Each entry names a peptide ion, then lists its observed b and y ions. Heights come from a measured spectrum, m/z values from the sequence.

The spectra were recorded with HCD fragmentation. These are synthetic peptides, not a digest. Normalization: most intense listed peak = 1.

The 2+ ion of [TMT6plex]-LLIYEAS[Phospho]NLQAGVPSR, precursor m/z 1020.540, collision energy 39
175.12	0.20 <y1>
343.25	0.98 <b1>
359.20	0.30 <y3>
456.34	1.00 <b2>
458.27	0.04 <y4>
515.29	0.11 <y5>
569.42	0.52 <b3>
586.33	0.15 <y6>
714.39	0.06 <y7>
732.49	0.20 <b4>
827.47	0.09 <y8>
861.53	0.22 <b5>
932.57	0.04 <b6>
941.52	0.10 <y9>

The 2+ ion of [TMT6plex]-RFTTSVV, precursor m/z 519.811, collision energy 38
118.09	0.22 <y1>
217.15	0.16 <y2>
368.22	0.11 <b4^2+>
386.27	0.07 <b1>
411.74	1.00 <b5^2+>
461.27	0.47 <b6^2+>
533.34	0.01 <b2>
634.39	0.02 <b3>
735.44	0.04 <b4>
822.47	0.23 <b5>
921.54	0.06 <b6>

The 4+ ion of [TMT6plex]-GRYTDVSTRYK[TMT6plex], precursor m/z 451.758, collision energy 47
222.15	0.21 <b2^2+>
287.19	0.11 <b1>
303.68	0.02 <b3^2+>
348.22	0.02 <y3^2+>
354.21	0.06 <b4^2+>
376.28	0.45 <y1>
398.75	0.03 <y4^2+>
411.72	1.00 <b5^2+>
422.56	0.01 <b9^3+>
442.26	0.09 <y5^2+>
443.29	0.02 <b2>
461.25	0.06 <b6^2+>
491.80	0.14 <y6^2+>
504.77	0.06 <b7^2+>
539.34	0.28 <y2>
549.31	0.07 <y7^2+>
555.29	0.03 <b8^2+>
599.84	0.03 <y8^2+>
681.37	0.02 <y9^2+>
707.40	0.02 <b4>
822.43	0.05 <b5>

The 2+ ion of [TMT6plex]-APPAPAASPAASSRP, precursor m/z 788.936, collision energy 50
116.07	0.12 <y1>
272.17	0.09 <y2>
301.21	1.00 <b1>
343.19	0.02 <y7^2+>
359.20	0.07 <y3>
398.26	0.22 <b2>
446.24	0.10 <y4>
517.27	0.09 <y5>
566.35	0.27 <b4>
588.31	0.19 <y6>
685.36	0.44 <y7>
772.39	0.22 <y8>
805.48	0.03 <b7>
843.43	0.23 <y9>
892.51	0.03 <b8>
914.47	0.32 <y10>
1011.52	0.26 <y11>
1082.56	0.14 <y12>
1179.61	0.14 <y13>
1276.66	0.06 <y14>

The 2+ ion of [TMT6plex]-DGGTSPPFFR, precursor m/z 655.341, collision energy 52
175.12	1.00 <y1>
322.19	0.17 <y2>
345.20	0.54 <b1>
402.22	0.47 <b2>
459.24	0.58 <b3>
469.26	0.03 <y3>
560.29	0.61 <b4>
566.31	0.10 <y4>
647.32	0.75 <b5>
663.36	0.17 <y5>
750.39	0.03 <y6>
965.48	0.06 <y9>

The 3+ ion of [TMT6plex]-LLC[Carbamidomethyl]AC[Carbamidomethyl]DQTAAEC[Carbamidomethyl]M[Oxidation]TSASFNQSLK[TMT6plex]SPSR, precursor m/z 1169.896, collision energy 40
175.12	0.35 <y1>
343.25	0.94 <b1>
359.20	0.31 <y3>
402.25	0.07 <y5^2+>
446.24	0.34 <y4>
456.34	0.66 <b2>
458.79	0.06 <y6^2+>
502.31	0.06 <y7^2+>
616.37	0.72 <b3>
687.41	0.60 <b4>
696.89	0.11 <y10^2+>
740.41	0.09 <y11^2+>
803.49	0.13 <y5>
819.44	0.31 <y13^2+>
847.44	0.45 <b5>
916.58	0.15 <y6>
962.46	1.00 <b6>
1003.61	0.21 <y7>
1090.52	0.39 <b7>
1131.67	0.14 <y8>
1191.57	0.31 <b8>
1245.71	0.21 <y9>
1262.61	0.22 <b9>
1333.64	0.14 <b10>
1392.78	0.10 <y10>
1479.81	0.18 <y11>
1550.85	0.10 <y12>
1637.88	0.09 <y13>

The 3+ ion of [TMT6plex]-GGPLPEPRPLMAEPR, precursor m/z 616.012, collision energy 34
175.12	0.13 <y1>
272.17	1.00 <y2>
287.19	0.03 <b1>
344.21	0.07 <b2>
407.22	0.02 <y7^2+>
472.25	0.01 <y4>
517.30	0.09 <b8^2+>
533.79	0.92 <y9^2+>
554.35	0.21 <b4>
603.29	0.02 <y5>
646.84	0.02 <y11^2+>
687.89	0.05 <b11^2+>
723.41	0.09 <b12^2+>
780.45	0.50 <b6>
787.93	0.74 <b13^2+>
813.43	0.16 <y7>
836.46	0.03 <b14^2+>